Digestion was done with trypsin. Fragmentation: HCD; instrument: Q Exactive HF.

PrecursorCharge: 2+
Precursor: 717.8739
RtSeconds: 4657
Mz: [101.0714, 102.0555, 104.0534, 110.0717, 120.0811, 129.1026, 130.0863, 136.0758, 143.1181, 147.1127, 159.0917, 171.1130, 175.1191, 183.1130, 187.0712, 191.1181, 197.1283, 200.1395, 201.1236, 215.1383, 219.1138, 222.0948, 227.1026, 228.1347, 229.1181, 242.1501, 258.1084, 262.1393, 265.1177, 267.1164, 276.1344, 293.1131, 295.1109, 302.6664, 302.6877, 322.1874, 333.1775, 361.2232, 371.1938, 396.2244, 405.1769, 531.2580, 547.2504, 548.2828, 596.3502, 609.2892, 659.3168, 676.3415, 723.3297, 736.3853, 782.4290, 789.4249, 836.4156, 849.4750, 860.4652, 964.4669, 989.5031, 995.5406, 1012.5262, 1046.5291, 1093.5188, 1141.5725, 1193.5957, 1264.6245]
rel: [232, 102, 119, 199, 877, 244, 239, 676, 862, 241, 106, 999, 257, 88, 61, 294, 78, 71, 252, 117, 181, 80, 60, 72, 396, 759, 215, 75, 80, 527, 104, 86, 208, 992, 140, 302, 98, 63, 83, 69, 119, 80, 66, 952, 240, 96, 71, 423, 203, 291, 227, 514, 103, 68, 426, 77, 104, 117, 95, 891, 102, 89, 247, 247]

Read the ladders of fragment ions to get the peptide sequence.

The 2+ precursor at m/z 717.8739 corresponds to a neutral mass of 1433.733 Da.

In the y series, reading runs from the C-terminus and begins at water plus a proton (19.018):
y1 175.1191: +156.1013 = R
y2 322.1874: +147.0683 = F
y4 548.2828: +226.0954 = perhaps E + P (order unknown)
y5 676.3415: +128.0587 = Q
y6 789.4249: +113.0834 = L/I
y7 860.4652: +71.0403 = A
y8 989.5031: +129.0379 = E
y9 1046.5291: +57.0260 = G
y10 1193.5957: +147.0666 = F
y11 1264.6245: +71.0288 = A
From: last y ion; to: whole peptide (MH+); difference: 170.12 = perhaps A + V, or G + L/I (order unknown)

b series, read from the N-terminus, beginning at a proton (1.007):
b2 171.1130: +170.1057 = perhaps A + V, or G + L/I (order unknown)
b3 242.1501: +71.0371 = A

What the steps support is <170.1057>AFGEALQ<226.0954>FR; they leave the rest open. Any L could be I.

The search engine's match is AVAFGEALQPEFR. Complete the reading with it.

170.1057: AV, 170.106 by calculation
226.0954: PE, 226.095 by calculation
Peptide mass: 1433.730 Da (calculated).

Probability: 99%
Fragment ions: 175.1191 y1 | 322.1874 y2 | 548.2828 y4 | 676.3415 y5 | 789.4249 y6 | 860.4652 y7 | 989.5031 y8 | 1046.5291 y9 | 1193.5957 y10 | 1264.6245 y11 | 171.1130 b2 | 242.1501 b3 | 531.2580 y4-NH3 | 659.3168 y5-NH3 | 143.1181 a2 | 187.0712 internal GE | 191.1181 internal AF-CO | 219.1138 internal AF | 227.1026 internal PE | 258.1084 internal GEA | 276.1344 internal AFG | 371.1938 internal GEAL | 405.1769 internal AFGE | 101.0714 immonium Q | 102.0555 immonium E | 120.0811 immonium F